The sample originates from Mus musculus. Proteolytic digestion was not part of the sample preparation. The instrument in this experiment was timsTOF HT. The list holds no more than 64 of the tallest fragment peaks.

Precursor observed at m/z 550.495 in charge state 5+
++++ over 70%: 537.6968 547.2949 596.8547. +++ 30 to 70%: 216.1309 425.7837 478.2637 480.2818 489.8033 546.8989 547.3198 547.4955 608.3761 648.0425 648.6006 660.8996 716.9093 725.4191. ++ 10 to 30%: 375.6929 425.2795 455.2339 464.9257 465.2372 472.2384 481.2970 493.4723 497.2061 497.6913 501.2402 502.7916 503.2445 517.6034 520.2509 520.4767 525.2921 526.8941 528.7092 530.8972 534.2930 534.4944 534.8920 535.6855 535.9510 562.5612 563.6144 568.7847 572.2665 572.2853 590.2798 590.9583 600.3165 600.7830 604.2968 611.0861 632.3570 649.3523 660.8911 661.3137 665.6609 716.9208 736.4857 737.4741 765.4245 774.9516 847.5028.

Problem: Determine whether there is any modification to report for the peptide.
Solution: Yes, this peptide carries oxidation on M8.

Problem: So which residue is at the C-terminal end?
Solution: It is leucine or isoleucine (L/I).

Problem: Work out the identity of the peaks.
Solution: 596.8547: y10^2+ | 537.6968: p-64^5+ | 608.3761: y5 | 489.8033: y8^2+ | 480.2818: y4 | 547.3198: y9^2+ | 660.8996: y11^2+ | 546.8989: p-18^5+ | 716.9093: y12-17^2+ | 725.4191: y12^2+ | 774.9516: y13^2+ | 661.3137: b7 | 572.2665: b6-18 | 503.2445: b5 | 590.9583: b16^3+ | 425.2795: y7^2+ | 590.2798: b6 | 472.2384: internal-EKVD | 600.7830: b11^2+ | 481.2970: y8-17^2+

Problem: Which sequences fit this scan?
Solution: GTSKESAM(ox)KTYVEKVDELKKKYGI (firm)

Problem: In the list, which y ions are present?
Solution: y4, y5, y7, y8, y9, y10, y11, y12 and y13.

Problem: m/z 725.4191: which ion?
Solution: The ion observed at m/z 725.4191 is y12^2+. It represents the last 12 residues (EKVDELKKKYGI), charge 2+.

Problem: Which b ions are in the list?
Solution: b5, b6, b7, b11 and b16.